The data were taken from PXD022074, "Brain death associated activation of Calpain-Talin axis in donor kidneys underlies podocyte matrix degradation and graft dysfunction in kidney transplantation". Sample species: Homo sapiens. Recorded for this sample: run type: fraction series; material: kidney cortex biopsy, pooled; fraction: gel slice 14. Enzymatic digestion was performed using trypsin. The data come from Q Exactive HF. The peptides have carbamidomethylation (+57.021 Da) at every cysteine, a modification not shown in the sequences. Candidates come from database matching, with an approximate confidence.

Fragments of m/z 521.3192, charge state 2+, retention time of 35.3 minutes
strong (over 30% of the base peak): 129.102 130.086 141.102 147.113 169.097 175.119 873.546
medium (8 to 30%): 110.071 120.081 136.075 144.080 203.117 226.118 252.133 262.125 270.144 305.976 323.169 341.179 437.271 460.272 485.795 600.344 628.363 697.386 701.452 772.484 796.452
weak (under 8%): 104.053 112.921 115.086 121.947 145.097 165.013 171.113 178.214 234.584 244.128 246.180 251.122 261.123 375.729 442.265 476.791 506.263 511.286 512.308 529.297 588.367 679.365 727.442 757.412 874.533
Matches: {"[+26.0157]-AATALKDVVK": "moderate"}
Measured neutral mass: 1040.624 Da
Matched peaks: {"141.102": "a2", "129.102": "y1-H2O", "169.097": "b2", "147.113": "y1", "873.546": "y8", "130.086": "y1-NH3", "341.179": "b4", "772.484": "y7", "270.144": "b3", "701.452": "y6", "323.169": "b4-H2O", "460.272": "y4", "796.452": "b8", "437.271": "y8++", "252.133": "b3-H2O", "697.386": "b7", "246.180": "y2", "588.367": "y5", "442.265": "y4-H2O", "244.128": "internal KD", "679.365": "b7-H2O", "512.308": "precursor-H2O++"}